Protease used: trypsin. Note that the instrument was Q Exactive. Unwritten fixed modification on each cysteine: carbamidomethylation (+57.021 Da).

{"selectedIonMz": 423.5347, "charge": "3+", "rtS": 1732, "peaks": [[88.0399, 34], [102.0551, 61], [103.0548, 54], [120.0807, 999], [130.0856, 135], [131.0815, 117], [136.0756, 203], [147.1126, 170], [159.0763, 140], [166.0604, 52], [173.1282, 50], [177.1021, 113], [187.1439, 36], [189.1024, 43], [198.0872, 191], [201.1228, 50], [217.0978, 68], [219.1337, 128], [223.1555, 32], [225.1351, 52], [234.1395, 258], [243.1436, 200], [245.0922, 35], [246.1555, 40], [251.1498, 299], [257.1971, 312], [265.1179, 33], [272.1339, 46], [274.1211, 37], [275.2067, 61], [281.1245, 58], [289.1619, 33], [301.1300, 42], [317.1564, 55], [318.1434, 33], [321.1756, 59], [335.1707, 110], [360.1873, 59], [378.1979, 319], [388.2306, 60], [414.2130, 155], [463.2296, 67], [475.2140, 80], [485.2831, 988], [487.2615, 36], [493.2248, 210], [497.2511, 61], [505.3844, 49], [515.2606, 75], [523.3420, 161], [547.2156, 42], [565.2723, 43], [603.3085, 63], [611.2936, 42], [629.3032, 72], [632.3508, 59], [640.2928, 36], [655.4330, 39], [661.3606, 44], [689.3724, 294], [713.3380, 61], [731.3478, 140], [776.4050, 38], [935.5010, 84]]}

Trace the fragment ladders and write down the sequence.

The neutral mass of the precursor (m/z 423.5347, 3+) is 1267.582 Da.

y series from the C-terminal end, starting value H2O + H+ (19.018):
y1 147.1126: +128.0948 = K
y3 321.1756: +174.0630 = a mass that would fit S + S
y4 378.1979: +57.0223 = G
y5 493.2248: +115.0269 = D
y6 640.2928: +147.0680 = F
Remainder from the last y ion to MH+: 628.30 = a gap (residues unknown)

b ladder as read from the N-terminus, with a proton (1.007) as the base:
b2 251.1498: +250.1425 = possibly H + L/I (order not shown)
b3 414.2130: +163.0632 = Y
b4 515.2606: +101.0476 = T
b5 629.3032: +114.0426 = N

Reading, N- to C-terminus: [250.1425]YTNFDG[174.0630]K (unresolved stretches are given as masses).

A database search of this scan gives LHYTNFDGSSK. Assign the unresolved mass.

The gap of 250.1425 is LH, calculated 250.143.
The gap of 174.0630 is SS, calculated 174.064.
Its calculated mass is 1267.583 Da, and the precursor gives 1267.582.

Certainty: 99%
Fragment ions:
88.0399,D immonium
120.0807,F immonium
130.0856,y1-NH3
136.0756,Y immonium
147.1126,y1
223.1555,a2
251.1498,b2
321.1756,y3
360.1873,y4-H2O
378.1979,y4
414.2130,b3
475.2140,y5-H2O
493.2248,y5
497.2511,b4-H2O
515.2606,b4
611.2936,b5-H2O
629.3032,b5
640.2928,y6